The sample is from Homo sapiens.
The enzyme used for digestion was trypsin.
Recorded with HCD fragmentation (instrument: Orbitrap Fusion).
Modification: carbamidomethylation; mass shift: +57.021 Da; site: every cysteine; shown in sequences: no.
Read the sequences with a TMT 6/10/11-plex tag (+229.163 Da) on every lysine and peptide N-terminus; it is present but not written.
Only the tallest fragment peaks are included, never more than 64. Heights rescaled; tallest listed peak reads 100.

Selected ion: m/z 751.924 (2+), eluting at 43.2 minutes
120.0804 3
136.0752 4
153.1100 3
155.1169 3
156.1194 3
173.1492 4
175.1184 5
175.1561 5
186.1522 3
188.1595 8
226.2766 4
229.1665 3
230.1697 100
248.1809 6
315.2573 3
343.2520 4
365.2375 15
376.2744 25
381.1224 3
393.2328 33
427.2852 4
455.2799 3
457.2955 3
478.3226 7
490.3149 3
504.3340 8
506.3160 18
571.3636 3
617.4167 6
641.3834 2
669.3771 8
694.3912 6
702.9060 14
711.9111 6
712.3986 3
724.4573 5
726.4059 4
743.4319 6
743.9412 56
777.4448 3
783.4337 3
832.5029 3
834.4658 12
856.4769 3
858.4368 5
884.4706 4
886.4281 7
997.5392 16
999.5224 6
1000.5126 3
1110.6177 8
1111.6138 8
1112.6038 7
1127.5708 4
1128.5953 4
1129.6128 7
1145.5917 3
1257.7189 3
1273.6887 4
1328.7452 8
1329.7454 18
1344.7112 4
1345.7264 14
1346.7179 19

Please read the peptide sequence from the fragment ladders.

Charge 2+ and m/z 751.924 put the neutral mass of the precursor at 1501.833 Da.

The y ladder begins at 19.018 (water plus a proton) and is read from the C-terminus:
y1 376.2744: +357.2566 = K(+229.16)
y2 504.3340: +128.0596 = Q
y3 617.4167: +113.0827 = L/I
y4 777.4448: +160.0281 = C(+57.02)
y5 834.4658: +57.0210 = G
y6 997.5392: +163.0734 = Y
y7 1110.6177: +113.0785 = L/I
From the final y ion to the full peptide (MH+): 392.22 = Y with the terminal +229.16

b ions: N-terminus first, starting mass one proton (1.007):
b1 393.2328: +392.2255 = Y with the terminal +229.16
b2 506.3160: +113.0832 = L/I
b3 669.3771: +163.0611 = Y
b4 726.4059: +57.0288 = G
b5 886.4281: +160.0222 = C(+57.02)
b6 999.5224: +113.0943 = L/I
b7 1127.5708: +128.0484 = Q
Going from the last b ion to the whole peptide (MH+ minus water): 357.26 = K(+229.16)

Match = YIYGCLQK, mass (calc.) = 1501.837 Da. Telling L from I takes more than these masses.

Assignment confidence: secure, 99%
Peak assignments:
- imm. Y, 136.0752
- tag ion, 230.1697
- a1, 365.2375
- y1, 376.2744
- int. YGC, 381.1224
- b1, 393.2328
- a2, 478.3226
- y2, 504.3340
- b2, 506.3160
- y3, 617.4167
- a3, 641.3834
- b3, 669.3771
- b4, 726.4059
- y4, 777.4448
- y5, 834.4658
- a5, 858.4368
- b5, 886.4281
- y6, 997.5392
- b6, 999.5224
- y7, 1110.6177
- y7 isotope, 1111.6138
- b7, 1127.5708